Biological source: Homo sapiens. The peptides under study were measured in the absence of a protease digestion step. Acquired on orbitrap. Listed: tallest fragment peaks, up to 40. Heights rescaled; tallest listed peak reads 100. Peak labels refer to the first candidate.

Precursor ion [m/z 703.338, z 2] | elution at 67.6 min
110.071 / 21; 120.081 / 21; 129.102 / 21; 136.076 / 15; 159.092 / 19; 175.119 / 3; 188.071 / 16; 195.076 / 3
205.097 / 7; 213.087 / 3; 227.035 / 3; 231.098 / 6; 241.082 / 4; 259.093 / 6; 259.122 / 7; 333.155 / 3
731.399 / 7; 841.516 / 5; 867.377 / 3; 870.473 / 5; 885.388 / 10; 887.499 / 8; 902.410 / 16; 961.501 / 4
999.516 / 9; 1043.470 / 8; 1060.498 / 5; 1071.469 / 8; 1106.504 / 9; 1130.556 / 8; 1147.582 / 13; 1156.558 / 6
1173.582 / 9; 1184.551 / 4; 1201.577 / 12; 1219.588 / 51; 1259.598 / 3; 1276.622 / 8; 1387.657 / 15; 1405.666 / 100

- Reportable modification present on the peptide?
  The answer is no.

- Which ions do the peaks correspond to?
  159.092: immonium W
205.097: y1
231.098: a2
241.082: b2-H2O
259.093: b2
731.399: y5
870.473: y6-NH3
885.388: b7-NH3
887.499: y6
902.410: b7
999.516: y7-NH3
1071.469: b8-NH3
1130.556: y8-NH3
1147.582: y8
1173.582: a9
1184.551: b9-NH3
1201.577: b9
1259.598: y9-NH3
1276.622: y9
1405.666: precursor

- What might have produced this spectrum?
  EEMERARWLW - 0.99